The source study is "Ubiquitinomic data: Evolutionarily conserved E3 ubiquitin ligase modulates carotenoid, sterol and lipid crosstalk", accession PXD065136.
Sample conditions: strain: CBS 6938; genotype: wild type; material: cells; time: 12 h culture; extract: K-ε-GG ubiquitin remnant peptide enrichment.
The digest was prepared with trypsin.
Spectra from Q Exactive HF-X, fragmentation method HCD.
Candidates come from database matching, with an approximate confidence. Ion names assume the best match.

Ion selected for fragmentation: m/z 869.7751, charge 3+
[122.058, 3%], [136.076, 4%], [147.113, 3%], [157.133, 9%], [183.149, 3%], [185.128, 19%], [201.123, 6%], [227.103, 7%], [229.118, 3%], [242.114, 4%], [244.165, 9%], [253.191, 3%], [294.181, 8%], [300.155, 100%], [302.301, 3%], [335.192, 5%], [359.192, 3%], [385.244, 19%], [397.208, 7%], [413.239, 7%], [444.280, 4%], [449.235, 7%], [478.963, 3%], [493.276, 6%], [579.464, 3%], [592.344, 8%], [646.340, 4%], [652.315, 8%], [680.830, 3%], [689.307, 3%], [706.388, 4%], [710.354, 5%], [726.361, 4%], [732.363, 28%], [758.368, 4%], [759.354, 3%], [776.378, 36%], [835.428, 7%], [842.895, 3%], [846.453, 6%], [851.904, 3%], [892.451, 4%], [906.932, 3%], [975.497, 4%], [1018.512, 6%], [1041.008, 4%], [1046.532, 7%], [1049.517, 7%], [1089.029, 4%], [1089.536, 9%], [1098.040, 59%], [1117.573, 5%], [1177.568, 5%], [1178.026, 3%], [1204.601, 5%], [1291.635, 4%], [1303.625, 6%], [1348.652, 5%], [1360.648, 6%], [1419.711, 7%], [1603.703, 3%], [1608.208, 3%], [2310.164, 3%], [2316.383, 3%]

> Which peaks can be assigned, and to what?
* 147.113 = y1 +K
* 335.192 = y3 +TS
* 449.235 = y4 +N
* 776.378 = y7 +PTE
* 1018.512 = y8 +K(gg)
* 1303.625 = y11 +PGM
* 652.315 = y11^2+
* 1360.648 = y12 +G
* 680.830 = y12^2+
* 851.904 = y15^2+ +VNE
* 1049.517 = y19^2+
* 1098.040 = y20^2+ +P
* 185.128 = b2 +LA
* 300.155 = b3 +D
* 413.239 = b4 +L
* 758.368 = y7-H2O
* 759.354 = y7-NH3
* 842.895 = y15-H2O^2+
* 906.932 = y16-H2O^2+
* 1041.008 = y19-NH3^2+
* 1089.029 = y20-H2O^2+
* 1089.536 = y20-NH3^2+
* 157.133 = a2
* 385.244 = a4
* 201.123 = int. DL-CO
* 229.118 = int. DL
* 294.181 = int. PPV
* 397.208 = int. ADLP
* 493.276 = int. PPVAQ
* 592.344 = int. PPVAQV
* 726.361 = int. PGMK(gg)PT

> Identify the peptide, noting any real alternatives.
{"LADLPPVAQVNEGPGMK(gg)PTENTSK": 0.99}

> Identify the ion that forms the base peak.
m/z 300.155 = b3; the first 3 residues (LAD), charge 1+.

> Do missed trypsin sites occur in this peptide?
There are none.